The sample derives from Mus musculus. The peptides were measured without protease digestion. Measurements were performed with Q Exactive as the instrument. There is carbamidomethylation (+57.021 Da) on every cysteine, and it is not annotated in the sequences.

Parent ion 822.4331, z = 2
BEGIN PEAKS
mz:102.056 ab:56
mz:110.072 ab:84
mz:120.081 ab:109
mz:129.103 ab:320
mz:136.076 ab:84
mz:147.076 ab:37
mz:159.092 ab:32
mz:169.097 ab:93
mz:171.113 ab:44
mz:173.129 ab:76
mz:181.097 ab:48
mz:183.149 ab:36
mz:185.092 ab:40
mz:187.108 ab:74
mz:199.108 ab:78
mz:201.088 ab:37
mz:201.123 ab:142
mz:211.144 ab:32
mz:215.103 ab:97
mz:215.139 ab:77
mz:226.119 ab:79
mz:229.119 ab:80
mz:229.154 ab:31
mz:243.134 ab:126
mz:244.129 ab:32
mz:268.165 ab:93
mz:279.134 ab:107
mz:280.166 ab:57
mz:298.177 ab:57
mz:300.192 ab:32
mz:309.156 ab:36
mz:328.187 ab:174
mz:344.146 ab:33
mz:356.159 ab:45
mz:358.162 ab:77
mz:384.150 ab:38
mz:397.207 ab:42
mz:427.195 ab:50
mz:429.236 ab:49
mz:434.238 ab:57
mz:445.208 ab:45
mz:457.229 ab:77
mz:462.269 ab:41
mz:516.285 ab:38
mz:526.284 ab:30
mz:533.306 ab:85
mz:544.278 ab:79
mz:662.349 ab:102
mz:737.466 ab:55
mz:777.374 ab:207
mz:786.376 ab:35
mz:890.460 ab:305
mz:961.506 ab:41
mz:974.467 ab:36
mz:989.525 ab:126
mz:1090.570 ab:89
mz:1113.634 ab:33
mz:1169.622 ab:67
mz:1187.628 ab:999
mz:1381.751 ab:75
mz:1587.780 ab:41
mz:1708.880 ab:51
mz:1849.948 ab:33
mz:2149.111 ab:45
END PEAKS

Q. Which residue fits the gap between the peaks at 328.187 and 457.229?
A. Subtraction gives 129.042, which matches the residue mass of glutamate (E) (129.043).

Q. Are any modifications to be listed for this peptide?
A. No reportable modification.

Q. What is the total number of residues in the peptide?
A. Its length is 15 residues.

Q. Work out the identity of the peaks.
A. 434.238: y4, 533.306: y5, 662.349: y6, 777.374: y7, 890.460: y8, 989.525: y9, 1090.570: y10, 1187.628: y11, 215.103: b2, 328.187: b3, 457.229: b4, 102.056: y1-18, 1169.622: y11-18, 187.108: a2, 300.192: a3, 429.236: a4, 171.113: int. PT-28, 173.129: int. TV-28, 181.097: int. PT-18, 199.108: int. PT, 201.123: int. TV, 215.139: int. LE-28, 229.119: int. DL, 243.134: int. LE, 280.166: int. PTV-18, 298.177: int. PTV, 344.146: int. DEV, 358.162: int. DLE, 526.284: int. PTVID

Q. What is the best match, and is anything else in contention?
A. VDLEPTVIDEVRTGT (90%)

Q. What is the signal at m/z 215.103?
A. The ion observed at m/z 215.103 is b2. It represents the first 2 residues (VD), charge 1+.

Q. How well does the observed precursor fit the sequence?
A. With a calculated m/z of 822.4280, the error comes to +6.2 ppm.